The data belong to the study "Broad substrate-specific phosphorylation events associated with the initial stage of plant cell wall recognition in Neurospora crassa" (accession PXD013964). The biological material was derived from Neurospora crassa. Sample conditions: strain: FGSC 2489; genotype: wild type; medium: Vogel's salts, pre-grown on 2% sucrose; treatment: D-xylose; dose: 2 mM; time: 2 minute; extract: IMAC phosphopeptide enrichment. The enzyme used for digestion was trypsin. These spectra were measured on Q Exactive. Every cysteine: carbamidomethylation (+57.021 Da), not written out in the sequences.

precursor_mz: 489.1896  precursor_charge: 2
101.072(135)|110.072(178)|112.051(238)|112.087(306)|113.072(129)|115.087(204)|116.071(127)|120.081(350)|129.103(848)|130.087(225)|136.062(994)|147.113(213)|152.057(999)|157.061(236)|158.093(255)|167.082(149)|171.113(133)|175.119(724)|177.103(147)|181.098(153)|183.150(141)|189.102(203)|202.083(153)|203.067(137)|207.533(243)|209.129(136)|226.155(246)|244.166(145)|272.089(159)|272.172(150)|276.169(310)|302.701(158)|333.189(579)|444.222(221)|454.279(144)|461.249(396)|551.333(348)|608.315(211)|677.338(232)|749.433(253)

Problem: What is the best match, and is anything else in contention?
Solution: SDS(+79.97)FQGTR
Probability correct: 98%
Also possible: none close

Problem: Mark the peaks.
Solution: y1 175.119 | y2 276.169 | y3 333.189 | y4 461.249 | y5 608.315 | b2 203.067 | y1-NH3 158.093 | y4-NH3 444.222 | y6-H3PO4 677.338 | b3-H3PO4 272.089 | imm Q 101.072 | imm R-NH3 112.087 | imm F 120.081

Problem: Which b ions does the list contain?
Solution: b2.

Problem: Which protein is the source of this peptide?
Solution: CorA family metal ion transporter (NCU11312, A7UWR3), residues 58 to 65.

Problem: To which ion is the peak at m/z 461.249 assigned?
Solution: The peak at m/z 461.249 is y4: the last 4 residues (QGTR), charge 1+.